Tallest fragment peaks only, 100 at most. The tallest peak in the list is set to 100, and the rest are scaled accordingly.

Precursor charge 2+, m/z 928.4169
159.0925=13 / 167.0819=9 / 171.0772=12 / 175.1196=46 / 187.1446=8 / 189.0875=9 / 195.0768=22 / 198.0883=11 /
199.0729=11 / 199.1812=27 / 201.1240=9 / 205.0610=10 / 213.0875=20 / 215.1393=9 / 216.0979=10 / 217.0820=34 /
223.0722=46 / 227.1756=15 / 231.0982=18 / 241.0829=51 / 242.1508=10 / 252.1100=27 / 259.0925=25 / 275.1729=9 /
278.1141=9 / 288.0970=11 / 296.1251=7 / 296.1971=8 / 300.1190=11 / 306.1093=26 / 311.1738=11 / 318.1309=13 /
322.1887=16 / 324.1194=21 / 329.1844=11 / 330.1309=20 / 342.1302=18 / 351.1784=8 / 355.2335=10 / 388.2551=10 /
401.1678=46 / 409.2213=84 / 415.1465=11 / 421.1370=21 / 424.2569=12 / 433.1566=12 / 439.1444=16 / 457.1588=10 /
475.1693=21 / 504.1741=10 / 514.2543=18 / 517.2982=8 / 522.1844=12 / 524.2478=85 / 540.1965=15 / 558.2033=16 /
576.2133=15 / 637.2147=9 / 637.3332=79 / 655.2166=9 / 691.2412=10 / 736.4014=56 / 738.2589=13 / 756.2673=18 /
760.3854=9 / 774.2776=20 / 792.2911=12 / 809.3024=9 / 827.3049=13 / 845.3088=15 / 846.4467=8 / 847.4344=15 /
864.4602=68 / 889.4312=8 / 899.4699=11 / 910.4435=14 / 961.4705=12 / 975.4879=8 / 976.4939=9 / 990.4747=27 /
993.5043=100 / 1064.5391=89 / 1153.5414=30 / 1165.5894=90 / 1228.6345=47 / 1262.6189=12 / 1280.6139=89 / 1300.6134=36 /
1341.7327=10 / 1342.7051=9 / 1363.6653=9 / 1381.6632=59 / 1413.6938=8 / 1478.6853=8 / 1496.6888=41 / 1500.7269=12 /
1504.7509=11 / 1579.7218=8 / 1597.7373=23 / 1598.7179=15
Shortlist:
1. [Acetyl]-ESTDTDTAEQVIDSFR 0.80
Fragment annotation: 175.12 (y1), 322.19 (y2), 409.22 (y3), 524.25 (y4), 637.33 (y5), 736.40 (y6), 864.46 (y7), 993.50 (y8), 1064.54 (y9), 1165.59 (y10), 1280.61 (y11), 1381.66 (y12), 1496.69 (y13), 1597.74 (y14), 259.09 (b2), 475.17 (b4), 576.21 (b5), 691.24 (b6), 792.29 (b7), 846.45 (y7-H2O), 847.43 (y7-NH3), 975.49 (y8-H2O), 1478.69 (y13-H2O), 1579.72 (y14-H2O), 241.08 (b2-H2O), 342.13 (b3-H2O), 457.16 (b4-H2O), 558.20 (b5-H2O), 774.28 (b7-H2O), 231.10 (a2), 171.08 (internal-ST-H2O), 189.09 (internal-ST), 199.07 (internal-TD-H2O), 217.08 (internal-TD), 300.12 (internal-TDT-H2O), 318.13 (internal-TDT), 433.16 (internal-TDTD), 976.49 (y8-H2O isotope)

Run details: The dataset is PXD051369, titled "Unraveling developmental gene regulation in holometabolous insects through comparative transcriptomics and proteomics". The sample was obtained from Bombyx mori. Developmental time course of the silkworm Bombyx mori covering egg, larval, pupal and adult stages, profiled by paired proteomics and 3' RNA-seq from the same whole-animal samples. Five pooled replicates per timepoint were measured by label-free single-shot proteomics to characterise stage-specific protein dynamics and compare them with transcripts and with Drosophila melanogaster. Sample conditions: material: whole animal; time: pupa, day 3 post-pupation; stage: pupa. Enzyme used for proteolysis: trypsin. Spectra were recorded on Orbitrap Exploris 480 using HCD fragmentation.